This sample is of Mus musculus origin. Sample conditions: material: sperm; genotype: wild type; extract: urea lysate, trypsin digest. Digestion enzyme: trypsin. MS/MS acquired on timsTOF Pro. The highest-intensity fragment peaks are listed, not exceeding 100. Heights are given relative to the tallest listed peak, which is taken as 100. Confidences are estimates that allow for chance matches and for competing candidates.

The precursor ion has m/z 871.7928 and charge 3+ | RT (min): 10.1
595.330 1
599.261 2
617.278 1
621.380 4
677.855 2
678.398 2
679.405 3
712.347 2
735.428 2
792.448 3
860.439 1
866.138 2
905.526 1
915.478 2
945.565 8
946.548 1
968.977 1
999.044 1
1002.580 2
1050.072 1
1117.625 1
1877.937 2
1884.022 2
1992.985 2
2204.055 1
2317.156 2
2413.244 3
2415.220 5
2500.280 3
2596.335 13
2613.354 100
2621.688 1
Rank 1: LSEGETIK[+57.0215]PVENAENPLNPVIHR
Est. probability: 35%
Runners-up: none of these 65%
Neutral mass: 2612.357 Da
Fragment matches: {"621.380": "y5+", "735.428": "y6+", "945.565": "y8+", "1884.022": "y16+", "999.044": "y17++", "2413.244": "y21+", "2500.280": "y22+", "617.278": "b6+", "915.478": "b8+", "677.855": "b12++", "1992.985": "b18+", "599.261": "b6-H2O+", "712.347": "b7-H2O+", "2613.354": "precursor+"}